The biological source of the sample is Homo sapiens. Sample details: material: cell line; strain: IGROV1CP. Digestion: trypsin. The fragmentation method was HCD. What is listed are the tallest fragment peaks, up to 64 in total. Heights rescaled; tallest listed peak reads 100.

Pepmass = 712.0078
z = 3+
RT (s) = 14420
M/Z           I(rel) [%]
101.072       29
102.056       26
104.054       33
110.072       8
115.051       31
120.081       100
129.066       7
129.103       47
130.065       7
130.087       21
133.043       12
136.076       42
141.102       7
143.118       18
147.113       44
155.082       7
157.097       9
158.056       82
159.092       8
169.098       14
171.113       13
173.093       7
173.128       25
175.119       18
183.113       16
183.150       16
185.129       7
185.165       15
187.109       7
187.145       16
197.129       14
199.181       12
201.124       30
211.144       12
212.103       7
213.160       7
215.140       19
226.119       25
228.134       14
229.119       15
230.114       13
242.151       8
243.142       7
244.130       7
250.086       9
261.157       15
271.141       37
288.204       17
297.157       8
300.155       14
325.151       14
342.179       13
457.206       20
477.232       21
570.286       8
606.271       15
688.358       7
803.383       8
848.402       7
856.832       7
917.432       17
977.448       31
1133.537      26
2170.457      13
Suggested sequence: (+43.01)-NIADLMTQAGVEELESENK (99%)
Formula: C87H144N24O36S
Cleavages seen: 12 of 18
From protein: Heat shock factor-binding protein 1 (HSBP1, O75506)
Protein positions: 51-69
Measured neutral mass: 2133.002 Da
Matched peaks:
m/z 101.072: Q immonium
m/z 102.056: E immonium
m/z 104.054: M immonium
m/z 129.103: y1-H2O
m/z 130.087: y1-NH3
m/z 147.113: y1
m/z 158.056: b1
m/z 228.134: int. AGV
m/z 230.114: y4-H2O++
m/z 244.130: y2-NH3
m/z 261.157: y2
m/z 271.141: b2
m/z 300.155: int. IAD
m/z 325.151: b3-NH3
m/z 342.179: b3
m/z 457.206: b4
m/z 477.232: y4
m/z 570.286: b5
m/z 606.271: y5
m/z 848.402: y7
m/z 977.448: y8
m/z 1133.537: y10